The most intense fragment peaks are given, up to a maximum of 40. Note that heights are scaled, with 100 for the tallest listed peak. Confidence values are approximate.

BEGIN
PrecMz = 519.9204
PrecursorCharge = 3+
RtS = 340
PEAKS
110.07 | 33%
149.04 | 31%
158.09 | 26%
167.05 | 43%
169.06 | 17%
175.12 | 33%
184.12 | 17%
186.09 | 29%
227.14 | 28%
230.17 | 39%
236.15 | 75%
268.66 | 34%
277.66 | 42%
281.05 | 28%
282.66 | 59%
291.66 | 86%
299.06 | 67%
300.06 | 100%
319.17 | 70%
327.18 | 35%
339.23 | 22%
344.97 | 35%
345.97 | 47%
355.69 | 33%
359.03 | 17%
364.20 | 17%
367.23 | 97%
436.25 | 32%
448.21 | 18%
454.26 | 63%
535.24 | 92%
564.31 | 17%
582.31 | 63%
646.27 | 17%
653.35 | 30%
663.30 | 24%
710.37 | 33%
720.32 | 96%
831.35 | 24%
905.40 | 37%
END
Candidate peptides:
  (tmt)-HSQAGQGQSEGSR 0.99
PTMs: a TMT 6/10/11-plex tag on the N-terminus; Precursor error: -6.5 ppm; Cleavages seen: 11 of 12; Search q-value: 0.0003; Measured neutral mass: 1556.739 Da; Order not fixed by the main ion series: G11-S12
Peak annotations: y1 +R 175.12 | y3 +GS 319.17 | y4 +E 448.21 | y5 +S 535.24 | y6 +Q 663.30 | y7 +G 720.32 | y9 +GQ 905.40 | b1 +(tmt)-H 367.23 | b1++ 184.12 | b2 +S 454.26 | b3 +Q 582.31 | b3++ 291.66 | b4 +A 653.35 | b4++ 327.18 | b5 +G 710.37 | b5++ 355.69 | y1-NH3 158.09 | y6-NH3 646.27 | y8-NH3 831.35 | b2-H2O 436.25 | b3-H2O 564.31 | b3-H2O++ 282.66 | a1 339.23 | internal GQ 186.09 | imm H 110.07 | cleaved tag 230.17

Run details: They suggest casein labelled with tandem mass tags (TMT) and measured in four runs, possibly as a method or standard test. The peptides result from digestion with trypsin. Fragmented by HCD.